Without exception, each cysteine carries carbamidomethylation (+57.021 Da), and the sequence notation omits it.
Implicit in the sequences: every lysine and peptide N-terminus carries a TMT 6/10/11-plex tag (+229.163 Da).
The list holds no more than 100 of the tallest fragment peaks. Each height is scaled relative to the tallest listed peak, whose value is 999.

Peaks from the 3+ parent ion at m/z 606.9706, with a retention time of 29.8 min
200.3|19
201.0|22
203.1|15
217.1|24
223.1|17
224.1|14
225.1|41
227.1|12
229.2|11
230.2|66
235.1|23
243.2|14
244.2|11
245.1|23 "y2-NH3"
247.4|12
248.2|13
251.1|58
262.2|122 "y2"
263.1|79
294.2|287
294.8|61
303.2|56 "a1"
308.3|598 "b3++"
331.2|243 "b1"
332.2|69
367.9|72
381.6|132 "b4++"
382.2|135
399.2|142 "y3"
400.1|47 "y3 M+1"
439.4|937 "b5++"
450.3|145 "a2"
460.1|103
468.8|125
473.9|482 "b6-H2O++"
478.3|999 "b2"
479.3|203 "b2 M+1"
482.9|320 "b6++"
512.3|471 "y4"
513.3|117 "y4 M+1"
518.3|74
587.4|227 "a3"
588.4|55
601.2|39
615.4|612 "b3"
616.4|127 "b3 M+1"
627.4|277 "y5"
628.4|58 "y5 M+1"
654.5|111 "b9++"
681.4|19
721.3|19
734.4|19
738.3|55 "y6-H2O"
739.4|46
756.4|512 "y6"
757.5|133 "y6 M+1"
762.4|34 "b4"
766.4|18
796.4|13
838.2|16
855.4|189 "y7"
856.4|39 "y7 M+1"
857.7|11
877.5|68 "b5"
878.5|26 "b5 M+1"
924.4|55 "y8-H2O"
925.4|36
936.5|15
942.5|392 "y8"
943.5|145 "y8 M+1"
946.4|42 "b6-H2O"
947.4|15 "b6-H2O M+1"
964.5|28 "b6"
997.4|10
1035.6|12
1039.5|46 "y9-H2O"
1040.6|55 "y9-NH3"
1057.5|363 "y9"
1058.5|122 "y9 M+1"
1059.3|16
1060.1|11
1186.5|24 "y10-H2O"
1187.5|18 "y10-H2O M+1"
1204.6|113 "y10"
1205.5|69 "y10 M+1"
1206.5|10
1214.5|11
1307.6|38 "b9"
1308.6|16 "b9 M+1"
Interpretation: TFHFDSVEDIHSR (prob. 99%)
Modified residues: only the fixed ones; Formula: C78[13C]4H120N21[15N]O25; Mass error: +0.0 ppm; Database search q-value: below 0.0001; Protein: Leukocyte elastase inhibitor A (Serpinb1a, Q9D154); Location: 57-69; Species: Mus musculus; Measured neutral mass: 1817.890 Da; Order taken from the database: S12-R13

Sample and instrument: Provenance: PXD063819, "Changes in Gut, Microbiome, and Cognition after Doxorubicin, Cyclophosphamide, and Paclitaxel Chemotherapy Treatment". Sample origin: Mus musculus. Protease for the digest: trypsin. Spectra from Orbitrap Eclipse. MS2 resolution: low (0.5 m/z tolerance).